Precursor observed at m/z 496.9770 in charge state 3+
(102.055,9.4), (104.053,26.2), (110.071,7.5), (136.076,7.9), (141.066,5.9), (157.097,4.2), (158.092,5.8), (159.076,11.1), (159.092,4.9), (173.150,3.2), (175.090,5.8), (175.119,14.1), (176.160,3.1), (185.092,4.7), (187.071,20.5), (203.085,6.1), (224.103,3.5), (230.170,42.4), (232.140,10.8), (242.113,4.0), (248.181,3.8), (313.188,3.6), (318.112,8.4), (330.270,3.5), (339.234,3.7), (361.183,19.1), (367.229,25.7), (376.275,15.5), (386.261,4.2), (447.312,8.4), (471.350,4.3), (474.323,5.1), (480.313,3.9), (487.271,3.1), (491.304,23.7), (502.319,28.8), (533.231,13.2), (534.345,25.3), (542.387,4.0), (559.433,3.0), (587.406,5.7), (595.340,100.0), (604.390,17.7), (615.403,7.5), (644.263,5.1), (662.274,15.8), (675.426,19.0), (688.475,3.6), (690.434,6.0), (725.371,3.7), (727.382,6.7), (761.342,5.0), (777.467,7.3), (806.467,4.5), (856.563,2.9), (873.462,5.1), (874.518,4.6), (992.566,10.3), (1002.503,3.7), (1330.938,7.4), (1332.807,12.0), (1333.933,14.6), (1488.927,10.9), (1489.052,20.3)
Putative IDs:
1. SGK[+229.1629]LPSGVSAK[+229.1629] (confidence 99%)
Elemental formula: C60[13C]8H119N15[15N]2O19 | Mass error: +1.0 ppm | Bonds covered: 7 of 10 | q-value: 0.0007 | Precursor neutral mass: 1487.909 Da
Assignments:
(102.055,9.4) unassigned, (104.053,26.2) unassigned, (110.071,7.5) unassigned, (136.076,7.9) unassigned, (141.066,5.9) unassigned, (157.097,4.2) unassigned, (158.092,5.8) unassigned, (159.076,11.1) unassigned, (159.092,4.9) unassigned, (173.150,3.2) unassigned, (175.090,5.8) unassigned, (175.119,14.1) unassigned, (176.160,3.1) unassigned, (185.092,4.7) unassigned, (187.071,20.5) unassigned, (203.085,6.1) unassigned, (224.103,3.5) unassigned, (230.170,42.4) intact tag, (232.140,10.8) unassigned, (242.113,4.0) unassigned, (248.181,3.8) unassigned, (313.188,3.6) unassigned, (318.112,8.4) unassigned, (330.270,3.5) unassigned, (339.234,3.7) unassigned, (361.183,19.1) unassigned, (367.229,25.7) unassigned, (376.275,15.5) y(1), (386.261,4.2) unassigned, (447.312,8.4) y(2), (471.350,4.3) unassigned, (474.323,5.1) a(3), (480.313,3.9) unassigned, (487.271,3.1) unassigned, (491.304,23.7) precursor-NH3(3+), (502.319,28.8) b(3), (533.231,13.2) unassigned, (534.345,25.3) y(3), (542.387,4.0) unassigned, (559.433,3.0) unassigned, (587.406,5.7) a(4), (595.340,100.0) unassigned, (604.390,17.7) unassigned, (615.403,7.5) b(4), (644.263,5.1) unassigned, (662.274,15.8) unassigned, (675.426,19.0) unassigned, (688.475,3.6) unassigned, (690.434,6.0) y(5), (725.371,3.7) unassigned, (727.382,6.7) unassigned, (761.342,5.0) unassigned, (777.467,7.3) y(6), (806.467,4.5) unassigned, (856.563,2.9) unassigned, (873.462,5.1) unassigned, (874.518,4.6) y(7), (992.566,10.3) unassigned, (1002.503,3.7) unassigned, (1330.938,7.4) unassigned, (1332.807,12.0) unassigned, (1333.933,14.6) unassigned, (1488.927,10.9) unassigned, (1489.052,20.3) unassigned

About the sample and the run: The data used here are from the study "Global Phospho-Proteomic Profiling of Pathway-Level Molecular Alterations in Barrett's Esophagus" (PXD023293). The sample comes from Homo sapiens. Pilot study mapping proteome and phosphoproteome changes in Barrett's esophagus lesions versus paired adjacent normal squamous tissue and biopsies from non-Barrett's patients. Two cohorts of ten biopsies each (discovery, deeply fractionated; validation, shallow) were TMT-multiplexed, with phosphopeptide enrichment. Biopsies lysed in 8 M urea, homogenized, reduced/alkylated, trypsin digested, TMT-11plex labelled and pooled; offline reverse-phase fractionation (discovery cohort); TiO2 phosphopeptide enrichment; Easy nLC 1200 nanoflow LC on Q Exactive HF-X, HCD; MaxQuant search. Experimental condition: material: esophageal biopsy; multiplexed: Barrett's esophagus, paired adjacent normal and non-Barrett's control biopsies. Digestion of the proteins employed trypsin. These spectra were measured on Q Exactive HF-X. Charge deconvolution was applied to those fragments whose charge was readable.